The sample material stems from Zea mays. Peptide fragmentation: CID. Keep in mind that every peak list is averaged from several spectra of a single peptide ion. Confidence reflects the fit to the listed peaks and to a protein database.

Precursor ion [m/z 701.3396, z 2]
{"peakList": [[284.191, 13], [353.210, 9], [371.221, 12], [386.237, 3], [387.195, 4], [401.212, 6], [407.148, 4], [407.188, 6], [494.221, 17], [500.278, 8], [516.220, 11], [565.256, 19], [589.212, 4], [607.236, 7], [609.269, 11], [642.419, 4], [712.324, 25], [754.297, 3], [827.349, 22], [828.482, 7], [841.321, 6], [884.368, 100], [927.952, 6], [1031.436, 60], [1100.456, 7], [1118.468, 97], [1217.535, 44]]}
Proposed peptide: AIVSFGDFASEMK
Match confidence: 99%
Explained intensity: 90%
Bonds covered: 9 of 12
Order taken from the database: A1-I2, E11-K13
Marked peaks:
- b3, 284.191
- b4-H2O, 353.210
- b4, 371.221
- int. SFGD, 407.148
- y3, 407.188
- y4, 494.221
- b5-H2O, 500.278
- y9++, 516.220
- y5, 565.256
- y11++, 609.269
- y6, 712.324
- y7, 827.349
- y8, 884.368
- y9, 1031.436
- y10-H2O, 1100.456
- y10, 1118.468
- y11, 1217.535